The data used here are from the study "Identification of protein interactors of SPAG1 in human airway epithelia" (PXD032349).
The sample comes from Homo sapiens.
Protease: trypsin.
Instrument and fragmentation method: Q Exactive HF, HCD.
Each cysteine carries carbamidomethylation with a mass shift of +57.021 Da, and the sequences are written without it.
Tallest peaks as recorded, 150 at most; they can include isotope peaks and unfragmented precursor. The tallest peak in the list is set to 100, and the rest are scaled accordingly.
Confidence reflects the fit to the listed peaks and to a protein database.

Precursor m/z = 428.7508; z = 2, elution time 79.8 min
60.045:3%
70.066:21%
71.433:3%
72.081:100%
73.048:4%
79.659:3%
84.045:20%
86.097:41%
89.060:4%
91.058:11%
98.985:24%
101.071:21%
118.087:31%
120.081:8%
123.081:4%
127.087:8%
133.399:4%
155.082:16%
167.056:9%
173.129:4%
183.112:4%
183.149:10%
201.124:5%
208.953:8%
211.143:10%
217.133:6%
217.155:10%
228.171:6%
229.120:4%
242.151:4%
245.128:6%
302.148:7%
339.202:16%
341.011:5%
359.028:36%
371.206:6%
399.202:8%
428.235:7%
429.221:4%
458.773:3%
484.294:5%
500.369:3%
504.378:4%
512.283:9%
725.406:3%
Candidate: GPFPLQVV [0.99]
Formula: C42H65N9O10 | Calculated monoisotopic mass: 855.4854 Da | Error: +1.9 ppm | Organism: Homo sapiens | Peptide ends: one end was not made by the enzyme | Order taken from the database: G1-P2
Identified fragments:
70.07 → imm. P
72.08 → imm. V
84.05 → imm. Q-NH3
86.10 → imm. L/I
101.07 → imm. Q
118.09 → y1
120.08 → imm. F
127.09 → a2
155.08 → b2
183.15 → internal-PL-CO
211.14 → internal-PL
217.13 → internal-PF-CO
217.16 → y2
242.15 → internal-LQ
245.13 → internal-PF
302.15 → b3
339.20 → internal-PLQ
371.21 → a4
399.20 → b4
484.29 → a5
512.28 → b5